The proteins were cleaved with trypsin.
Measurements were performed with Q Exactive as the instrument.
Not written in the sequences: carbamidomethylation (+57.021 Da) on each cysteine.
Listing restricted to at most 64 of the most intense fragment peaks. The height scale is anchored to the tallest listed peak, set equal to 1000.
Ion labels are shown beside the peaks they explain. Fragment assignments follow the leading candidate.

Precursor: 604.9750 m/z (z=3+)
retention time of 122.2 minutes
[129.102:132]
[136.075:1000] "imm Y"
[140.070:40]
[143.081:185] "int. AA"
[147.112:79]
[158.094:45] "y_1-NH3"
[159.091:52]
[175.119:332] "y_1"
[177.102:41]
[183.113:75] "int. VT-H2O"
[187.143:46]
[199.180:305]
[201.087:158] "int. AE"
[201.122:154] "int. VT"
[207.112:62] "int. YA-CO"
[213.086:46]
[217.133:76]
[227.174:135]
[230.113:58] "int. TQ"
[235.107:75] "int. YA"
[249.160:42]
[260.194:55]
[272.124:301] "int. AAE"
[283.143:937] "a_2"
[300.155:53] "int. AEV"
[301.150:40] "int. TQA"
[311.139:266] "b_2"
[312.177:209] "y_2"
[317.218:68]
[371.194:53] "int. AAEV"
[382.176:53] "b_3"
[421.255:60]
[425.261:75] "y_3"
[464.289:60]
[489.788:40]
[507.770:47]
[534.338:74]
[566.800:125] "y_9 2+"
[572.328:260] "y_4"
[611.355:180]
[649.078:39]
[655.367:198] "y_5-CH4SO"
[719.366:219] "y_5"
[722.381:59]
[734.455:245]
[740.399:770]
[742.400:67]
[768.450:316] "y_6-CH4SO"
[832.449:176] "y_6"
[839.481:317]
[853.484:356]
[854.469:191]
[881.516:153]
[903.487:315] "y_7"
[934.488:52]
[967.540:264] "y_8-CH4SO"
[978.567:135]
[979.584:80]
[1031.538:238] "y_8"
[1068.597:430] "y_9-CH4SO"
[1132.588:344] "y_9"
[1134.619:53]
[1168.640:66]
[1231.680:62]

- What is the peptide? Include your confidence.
  FYAAEVTQALM(+15.99)FLHR 0.99

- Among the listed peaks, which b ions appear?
  b2 and b3.